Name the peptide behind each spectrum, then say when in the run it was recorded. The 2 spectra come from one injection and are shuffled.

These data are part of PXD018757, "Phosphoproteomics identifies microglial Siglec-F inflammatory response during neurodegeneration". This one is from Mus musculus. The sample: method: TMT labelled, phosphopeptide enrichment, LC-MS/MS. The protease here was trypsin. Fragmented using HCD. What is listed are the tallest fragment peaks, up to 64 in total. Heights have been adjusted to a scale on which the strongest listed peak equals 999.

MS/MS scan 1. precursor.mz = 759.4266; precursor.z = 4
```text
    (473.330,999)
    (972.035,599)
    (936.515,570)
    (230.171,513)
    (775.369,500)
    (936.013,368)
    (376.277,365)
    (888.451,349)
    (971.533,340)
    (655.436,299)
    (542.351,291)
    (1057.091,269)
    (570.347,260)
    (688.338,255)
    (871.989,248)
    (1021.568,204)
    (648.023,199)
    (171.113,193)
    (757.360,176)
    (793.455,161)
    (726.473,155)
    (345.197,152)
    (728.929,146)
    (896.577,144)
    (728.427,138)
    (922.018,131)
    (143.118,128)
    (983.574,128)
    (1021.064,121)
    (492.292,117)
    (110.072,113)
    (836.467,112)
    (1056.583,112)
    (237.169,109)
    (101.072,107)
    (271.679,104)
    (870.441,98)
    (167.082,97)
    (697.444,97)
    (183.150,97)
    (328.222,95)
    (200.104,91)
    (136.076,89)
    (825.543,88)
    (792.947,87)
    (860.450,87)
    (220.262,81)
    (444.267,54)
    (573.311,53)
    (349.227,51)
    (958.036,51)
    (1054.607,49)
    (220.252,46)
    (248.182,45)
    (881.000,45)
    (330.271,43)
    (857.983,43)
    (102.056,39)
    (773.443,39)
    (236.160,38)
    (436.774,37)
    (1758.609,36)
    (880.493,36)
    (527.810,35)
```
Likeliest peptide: [TMT6plex]-DVEDSLPIK[TMT6plex]ESAQAVAVALS[Phospho]PK[TMT6plex] (almost certain, 99%)
Peak annotations:
- 473.330: y_2
- 972.035: b_14²⁺ iso1
- 936.515: b_13²⁺ iso1
- 230.171: intact tag
- 775.369: b_5
- 936.013: b_13²⁺
- 376.277: y_1
- 888.451: b_6
- 971.533: b_14²⁺
- 655.436: y_4-H3PO4
- 542.351: y_3-H3PO4
- 1057.091: b_16²⁺ iso1
- 688.338: b_4
- 871.989: b_12²⁺
- 1021.568: b_15²⁺ iso1
- 171.113: AV internal
- 757.360: b_5-H2O
- 793.455: b_10²⁺ iso1
- 726.473: y_5-H3PO4
- 345.197: b_1
- 728.929: b_9²⁺ iso1
- 896.577: y_7-H3PO4
- 728.427: b_9²⁺
- 143.118: AV-CO internal
- 1021.064: b_15²⁺
- 836.467: b_11²⁺
- 1056.583: b_16²⁺
- 237.169: y_2²⁺
- 101.072: imm Q
- 271.679: y_3-H3PO4²⁺
- 870.441: b_6-H2O
- 697.444: PIK[TMT6plex]E internal
- 328.222: y_4-H3PO4²⁺
- 200.104: AQ internal
- 825.543: y_6-H3PO4
- 792.947: b_10²⁺
- 444.267: b_2
- 573.311: b_3
- 102.056: imm E
RT: 135.4 min

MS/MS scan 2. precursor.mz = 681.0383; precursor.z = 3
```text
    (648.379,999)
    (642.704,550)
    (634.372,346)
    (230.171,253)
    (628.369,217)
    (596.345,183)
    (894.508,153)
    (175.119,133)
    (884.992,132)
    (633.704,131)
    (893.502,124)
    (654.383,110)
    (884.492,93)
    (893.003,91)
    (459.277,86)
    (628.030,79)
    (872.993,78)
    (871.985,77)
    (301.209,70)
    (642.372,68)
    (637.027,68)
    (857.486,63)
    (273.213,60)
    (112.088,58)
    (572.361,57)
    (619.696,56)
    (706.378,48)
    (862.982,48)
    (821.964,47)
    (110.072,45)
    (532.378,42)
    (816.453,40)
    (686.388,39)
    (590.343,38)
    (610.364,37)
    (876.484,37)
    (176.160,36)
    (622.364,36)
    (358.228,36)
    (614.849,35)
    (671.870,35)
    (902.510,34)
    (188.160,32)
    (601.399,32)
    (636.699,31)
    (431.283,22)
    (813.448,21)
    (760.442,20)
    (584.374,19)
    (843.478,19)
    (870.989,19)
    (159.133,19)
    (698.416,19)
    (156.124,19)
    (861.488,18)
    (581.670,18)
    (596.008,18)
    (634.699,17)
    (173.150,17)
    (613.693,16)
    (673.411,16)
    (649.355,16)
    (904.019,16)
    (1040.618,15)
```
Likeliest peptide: [TMT6plex]-AGTITSTPNRNS[Phospho]K[TMT6plex]R (almost certain, 99%)
Peak annotations:
- 648.379: parent-H3PO4³⁺
- 230.171: intact tag
- 175.119: y_1
- 459.277: b_3
- 301.209: b_1
- 273.213: a_1
- 112.088: imm R-NH3
- 572.361: b_4
- 706.378: b_12-H3PO4²⁺
- 821.964: y_13-H3PO4²⁺
- 532.378: y_2
- 686.388: y_10-H3PO4²⁺
- 358.228: b_2
- 614.849: b_10²⁺
- 671.870: b_11²⁺
- 601.399: y_3-H3PO4
- 431.283: a_3
- 760.442: b_6
- 843.478: b_7-H2O
- 861.488: b_7
- 673.411: b_5
RT: 38.0 min